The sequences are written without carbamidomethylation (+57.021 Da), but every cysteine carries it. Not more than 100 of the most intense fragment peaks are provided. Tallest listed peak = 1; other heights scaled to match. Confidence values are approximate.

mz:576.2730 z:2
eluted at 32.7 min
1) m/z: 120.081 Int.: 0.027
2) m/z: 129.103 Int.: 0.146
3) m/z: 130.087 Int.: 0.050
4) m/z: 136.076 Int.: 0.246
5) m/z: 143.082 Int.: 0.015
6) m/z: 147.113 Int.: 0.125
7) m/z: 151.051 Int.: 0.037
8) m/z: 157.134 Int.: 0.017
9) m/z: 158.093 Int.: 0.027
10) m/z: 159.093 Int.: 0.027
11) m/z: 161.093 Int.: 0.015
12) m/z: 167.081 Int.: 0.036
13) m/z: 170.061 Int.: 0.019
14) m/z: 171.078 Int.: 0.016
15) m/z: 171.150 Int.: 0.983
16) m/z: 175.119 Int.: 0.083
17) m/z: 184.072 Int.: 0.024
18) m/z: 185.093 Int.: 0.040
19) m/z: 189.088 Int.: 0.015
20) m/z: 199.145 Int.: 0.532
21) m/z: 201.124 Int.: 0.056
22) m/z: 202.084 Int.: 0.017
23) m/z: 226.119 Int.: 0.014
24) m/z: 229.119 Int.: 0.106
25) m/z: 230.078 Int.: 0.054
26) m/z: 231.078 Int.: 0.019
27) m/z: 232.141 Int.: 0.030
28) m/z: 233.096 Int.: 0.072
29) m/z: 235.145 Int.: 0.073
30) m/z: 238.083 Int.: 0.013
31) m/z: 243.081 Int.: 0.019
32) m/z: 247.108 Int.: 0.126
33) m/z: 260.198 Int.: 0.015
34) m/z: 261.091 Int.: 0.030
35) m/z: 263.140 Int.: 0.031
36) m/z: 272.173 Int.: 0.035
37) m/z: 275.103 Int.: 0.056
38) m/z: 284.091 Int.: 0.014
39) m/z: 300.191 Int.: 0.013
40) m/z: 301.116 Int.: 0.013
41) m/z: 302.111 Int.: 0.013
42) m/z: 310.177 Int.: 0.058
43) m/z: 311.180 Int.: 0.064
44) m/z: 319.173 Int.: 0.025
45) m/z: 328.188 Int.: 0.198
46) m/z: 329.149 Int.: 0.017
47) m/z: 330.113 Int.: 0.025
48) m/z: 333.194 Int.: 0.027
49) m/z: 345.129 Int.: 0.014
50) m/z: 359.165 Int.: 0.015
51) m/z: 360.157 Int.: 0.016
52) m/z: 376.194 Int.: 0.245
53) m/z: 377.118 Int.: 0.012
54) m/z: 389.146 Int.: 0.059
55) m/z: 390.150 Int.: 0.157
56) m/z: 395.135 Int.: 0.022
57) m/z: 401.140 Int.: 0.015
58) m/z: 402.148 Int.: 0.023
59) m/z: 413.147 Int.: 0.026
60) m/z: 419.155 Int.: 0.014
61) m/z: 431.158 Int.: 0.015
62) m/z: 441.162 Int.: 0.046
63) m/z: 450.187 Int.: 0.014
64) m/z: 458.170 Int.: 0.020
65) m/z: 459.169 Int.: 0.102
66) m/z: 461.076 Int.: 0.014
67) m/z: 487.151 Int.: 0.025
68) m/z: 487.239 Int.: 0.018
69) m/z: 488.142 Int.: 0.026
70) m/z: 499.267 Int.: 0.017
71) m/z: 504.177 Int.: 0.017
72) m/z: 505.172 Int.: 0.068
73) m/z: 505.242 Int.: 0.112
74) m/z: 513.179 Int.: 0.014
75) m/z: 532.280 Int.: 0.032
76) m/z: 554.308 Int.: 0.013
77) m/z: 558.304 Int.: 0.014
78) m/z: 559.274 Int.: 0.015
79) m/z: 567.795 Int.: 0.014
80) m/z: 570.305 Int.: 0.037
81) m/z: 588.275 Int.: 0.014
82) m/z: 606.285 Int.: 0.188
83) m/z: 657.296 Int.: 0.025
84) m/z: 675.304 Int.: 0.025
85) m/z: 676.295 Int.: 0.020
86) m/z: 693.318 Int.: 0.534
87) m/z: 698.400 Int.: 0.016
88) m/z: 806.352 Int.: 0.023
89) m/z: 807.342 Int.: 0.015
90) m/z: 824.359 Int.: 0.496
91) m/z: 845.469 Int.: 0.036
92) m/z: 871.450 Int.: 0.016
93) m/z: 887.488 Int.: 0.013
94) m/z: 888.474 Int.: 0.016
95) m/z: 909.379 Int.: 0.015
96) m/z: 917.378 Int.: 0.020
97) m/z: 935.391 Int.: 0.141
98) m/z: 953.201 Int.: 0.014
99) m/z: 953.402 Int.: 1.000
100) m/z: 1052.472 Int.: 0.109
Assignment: VVEMSTEGSGR
Est. probability: 99%
Bond coverage: 10 of 10
Precursor neutral mass: 1150.531 Da
Order not fixed by the main ion series: none
Explained peaks:
- 953.402: y9
- 171.150: a2
- 693.318: y7
- 199.145: b2
- 824.359: y8
- 376.194: y4
- 328.188: b3
- 606.285: y6
- 935.391: y9-H2O
- 505.242: y5
- 1052.472: y10
- 229.119: VE internal
- 175.119: y1
- 233.096: EM-CO internal
- 310.177: b3-H2O
- 201.124: VE-CO internal
- 232.141: y2
- 261.091: EM internal
- 158.093: y1-NH3
- 675.304: y7-H2O
- 319.173: y3
- 184.072: GSG-H2O internal
- 806.352: y8-H2O
- 676.295: y7-NH3
- 243.081: EM-H2O internal
- 202.084: GSG internal
- 171.078: ST-H2O internal
- 360.157: VEM internal
- 359.165: y4-NH3
- 161.093: ST-CO internal
- 189.088: ST internal
- 588.275: y6-H2O
- 300.191: a3

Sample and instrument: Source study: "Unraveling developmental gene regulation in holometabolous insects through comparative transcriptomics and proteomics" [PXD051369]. Taxon: Bombyx mori. The proteins underwent trypsin digestion. Fragmentation: HCD; instrument: Orbitrap Exploris 480.